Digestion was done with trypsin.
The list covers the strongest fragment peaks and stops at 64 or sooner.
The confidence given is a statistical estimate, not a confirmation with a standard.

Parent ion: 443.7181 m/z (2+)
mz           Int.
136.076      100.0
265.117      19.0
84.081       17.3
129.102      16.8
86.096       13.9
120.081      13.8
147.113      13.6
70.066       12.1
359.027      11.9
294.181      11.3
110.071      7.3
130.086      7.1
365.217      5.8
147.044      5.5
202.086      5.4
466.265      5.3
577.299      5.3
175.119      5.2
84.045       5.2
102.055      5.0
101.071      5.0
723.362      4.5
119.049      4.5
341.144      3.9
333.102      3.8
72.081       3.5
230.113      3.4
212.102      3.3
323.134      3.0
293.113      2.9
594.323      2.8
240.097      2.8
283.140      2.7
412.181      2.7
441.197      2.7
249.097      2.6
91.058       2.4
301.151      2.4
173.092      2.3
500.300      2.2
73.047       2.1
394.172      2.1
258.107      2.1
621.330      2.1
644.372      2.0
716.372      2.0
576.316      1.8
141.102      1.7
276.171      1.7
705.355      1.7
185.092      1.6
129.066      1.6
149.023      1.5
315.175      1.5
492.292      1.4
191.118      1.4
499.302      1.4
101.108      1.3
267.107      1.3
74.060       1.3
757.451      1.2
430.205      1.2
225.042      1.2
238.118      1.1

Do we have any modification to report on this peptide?
No, none.

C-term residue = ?
Lysine (K)

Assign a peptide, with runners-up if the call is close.
1) YEQTAFK | 99%

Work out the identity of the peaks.
T immonium: 74.060
E-H2O immonium: 84.045
K-NH3 immonium: 84.081
Q immonium: 101.071
K immonium: 101.108
E immonium: 102.055
F immonium: 120.081
y1-H2O: 129.102
y1-NH3: 130.086
Y immonium: 136.076
y1: 147.113
int(TA): 173.092
int(QT-H2O): 212.102
int(QT): 230.113
int(EQ-H2O): 240.097
int(EQ): 258.107
a2: 265.117
y2-H2O: 276.171
int(QTA-H2O): 283.140
b2: 293.113
y2: 294.181
int(QTA): 301.151
y3: 365.217
y4: 466.265
y5-H2O: 576.316
y5-NH3: 577.299
y5: 594.323
y6-H2O: 705.355
y6: 723.362

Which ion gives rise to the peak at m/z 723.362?
The ion y6 accounts for m/z 723.362: the last 6 residues (EQTAFK), charge 1+.

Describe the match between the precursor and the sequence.
The m/z should be 443.7189 in theory, so the error is -1.8 ppm.